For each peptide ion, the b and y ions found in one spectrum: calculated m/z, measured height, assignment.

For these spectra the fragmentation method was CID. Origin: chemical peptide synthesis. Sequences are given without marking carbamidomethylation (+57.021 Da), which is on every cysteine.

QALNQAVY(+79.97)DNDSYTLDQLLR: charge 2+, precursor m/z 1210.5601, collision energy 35
<pre>
    401.29|2 <y3>
    427.23|2 <b4>
    529.35|27 <y4>
    555.29|2 <b5>
    612.32|1 <y10²⁺>
    626.33|8 <b6>
    644.37|34 <y5>
    725.39|7 <b7>
    757.46|18 <y6>
    858.50|56 <y7>
    897.90|1 <y14²⁺>
    933.42|4 <y15²⁺>
    968.42|8 <b8>
    997.45|10 <y16²⁺>
    1021.57|17 <y8>
    1054.47|16 <y17²⁺>
    1083.45|9 <b9>
    1108.60|40 <y9>
    1111.01|16 <y18²⁺>
    1146.53|20 <y19²⁺>
    1197.49|17 <b10>
    1223.63|15 <y10>
    1312.52|5 <b11>
    1337.67|21 <y11>
    1399.55|3 <b12>
    1452.70|44 <y12>
    1562.62|7 <b13>
    1695.73|100 <y13>
    1776.75|8 <b15>
    1794.79|30 <y14>
    1865.83|22 <y15>
</pre>

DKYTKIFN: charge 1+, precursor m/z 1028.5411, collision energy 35
<pre>
    393.21|3 <y3>
    407.19|5 <b3>
    508.24|10 <b4>
    521.31|7 <y4>
    622.36|11 <y5>
    636.34|28 <b5>
    749.42|76 <b6>
    785.42|12 <y6>
    896.49|100 <b7>
    913.51|31 <y7>
</pre>

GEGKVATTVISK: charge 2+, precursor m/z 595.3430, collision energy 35
<pre>
    187.07|2 <b2>
    234.14|10 <y2>
    347.23|7 <y3>
    372.19|7 <b4>
    446.30|3 <y4>
    471.26|27 <b5>
    473.80|6 <y9²⁺>
    502.31|100 <y10²⁺>
    522.29|2 <b11²⁺>
    542.29|8 <b6>
    547.34|6 <y5>
    566.83|3 <y11²⁺>
    643.34|3 <b7>
    648.39|16 <y6>
    719.43|66 <y7>
    744.39|3 <b8>
    818.50|68 <y8>
    843.46|11 <b9>
    946.59|1 <y9>
    956.54|14 <b10>
    1003.61|5 <y10>
    1043.57|5 <b11>
</pre>

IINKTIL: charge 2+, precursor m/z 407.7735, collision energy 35
<pre>
    132.10|8 <y1>
    227.18|33 <b2>
    245.19|2 <y2>
    341.22|2 <b3>
    342.23|4 <b6²⁺>
    346.23|1 <y3>
    351.23|1 <y6²⁺>
    469.31|2 <b4>
    474.33|3 <y4>
    570.36|4 <b5>
    588.37|100 <y5>
    683.45|25 <b6>
    701.46|7 <y6>
</pre>

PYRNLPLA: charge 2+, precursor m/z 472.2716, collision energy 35
<pre>
    203.14|2 <y2>
    300.19|29 <y3>
    322.68|5 <b5²⁺>
    371.21|69 <b6²⁺>
    417.22|2 <b3>
    427.75|100 <b7²⁺>
    531.27|3 <b4>
    644.35|53 <b5>
    683.42|6 <y6>
    741.40|2 <b6>
    846.48|3 <y7>
    854.49|3 <b7>
</pre>

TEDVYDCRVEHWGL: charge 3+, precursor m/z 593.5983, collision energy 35
<pre>
    231.10|10 <b2>
    346.12|6 <b3>
    375.20|4 <y3>
    445.19|8 <b4>
    448.74|2 <y7²⁺>
    512.26|2 <y4>
    520.21|8 <b8²⁺>
    528.76|51 <y8²⁺>
    569.75|2 <b9²⁺>
    586.27|4 <y9²⁺>
    667.80|40 <y10²⁺>
    702.80|5 <b11²⁺>
    717.34|20 <y11²⁺>
    723.28|4 <b6>
    740.37|2 <y6>
    774.85|100 <y12²⁺>
    795.84|3 <b12²⁺>
    824.35|4 <b13²⁺>
    839.37|9 <y13²⁺>
    1039.41|1 <b8>
    1056.50|2 <y8>
</pre>

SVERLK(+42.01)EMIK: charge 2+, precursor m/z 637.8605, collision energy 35
<pre>
    187.11|1 <b2>
    260.20|13 <y2>
    293.17|2 <b5²⁺>
    316.15|1 <b3>
    378.22|2 <b6²⁺>
    391.24|27 <y3>
    402.24|1 <y6²⁺>
    442.75|19 <b7²⁺>
    472.25|8 <b4>
    480.29|17 <y7²⁺>
    508.27|18 <b8²⁺>
    520.28|12 <y4>
    544.81|14 <y8²⁺>
    564.81|7 <b9²⁺>
    585.34|9 <b5>
    594.34|8 <y9²⁺>
    690.39|8 <y5>
    755.44|22 <b6>
    803.47|8 <y6>
    884.48|85 <b7>
    959.57|4 <y7>
    1015.52|90 <b8>
    1088.61|4 <y8>
    1128.61|100 <b9>
</pre>

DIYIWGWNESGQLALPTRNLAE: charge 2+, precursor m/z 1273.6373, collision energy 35
<pre>
    392.18|1 <b3>
    505.27|2 <b4>
    602.33|2 <y5>
    691.34|2 <b5>
    703.37|1 <y6>
    748.37|2 <b6>
    800.43|100 <y7>
    913.51|33 <y8>
    934.45|5 <b7>
    984.55|14 <y9>
    1021.51|12 <y18²⁺>
    1048.49|2 <b8>
    1051.03|2 <b18²⁺>
    1078.05|2 <y19²⁺>
    1097.63|9 <y10>
    1108.05|3 <b19²⁺>
    1159.58|7 <y20²⁺>
    1164.59|21 <b20²⁺>
    1177.53|6 <b9>
    1200.11|23 <b21²⁺>
    1216.12|1 <y21²⁺>
    1225.69|3 <y11>
    1282.71|5 <y12>
    1369.74|7 <y13>
    1449.64|3 <b12>
    1498.79|4 <y14>
    1562.73|7 <b13>
    1612.83|7 <y15>
    1633.76|14 <b14>
    1746.85|33 <b15>
    1798.91|2 <y16>
    1855.93|8 <y17>
</pre>

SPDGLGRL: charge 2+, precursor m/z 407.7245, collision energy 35
<pre>
    185.09|25 <b2>
    229.66|1 <y4²⁺>
    258.17|2 <y5²⁺>
    288.20|3 <y2>
    300.12|26 <b3>
    315.68|5 <y6²⁺>
    342.18|28 <b7²⁺>
    345.22|63 <y3>
    357.14|10 <b4>
    364.21|100 <y7²⁺>
    458.31|17 <y4>
    470.22|18 <b5>
    515.33|50 <y5>
    527.25|2 <b6>
    630.36|71 <y6>
    683.35|4 <b7>
    727.41|2 <y7>
</pre>

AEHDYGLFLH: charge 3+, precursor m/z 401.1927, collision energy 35
<pre>
    156.08|17 <y1>
    201.09|1 <b2>
    208.62|15 <y3²⁺>
    227.09|2 <b4²⁺>
    265.16|18 <y4²⁺>
    269.16|13 <y2>
    293.67|3 <y5²⁺>
    308.62|4 <b5²⁺>
    337.13|7 <b6²⁺>
    338.15|2 <b3>
    375.20|6 <y6²⁺>
    393.67|9 <b7²⁺>
    416.23|100 <y3>
    453.17|14 <b4>
    467.21|3 <b8²⁺>
    501.25|6 <y8²⁺>
    529.31|17 <y4>
    565.77|5 <y9²⁺>
    586.33|13 <y5>
    616.24|5 <b5>
    673.26|27 <b6>
    786.34|7 <b7>
</pre>

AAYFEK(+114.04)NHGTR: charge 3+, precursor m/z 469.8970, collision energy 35
<pre>
    143.08|4 <b2>
    292.65|1 <y5²⁺>
    306.14|6 <b3>
    333.19|3 <y3>
    413.72|9 <y6²⁺>
    453.21|3 <b4>
    478.24|12 <y7²⁺>
    538.25|1 <b8²⁺>
    551.77|58 <y8²⁺>
    566.76|1 <b9²⁺>
    584.29|3 <y5>
    633.30|100 <y9²⁺>
    668.82|12 <y10²⁺>
</pre>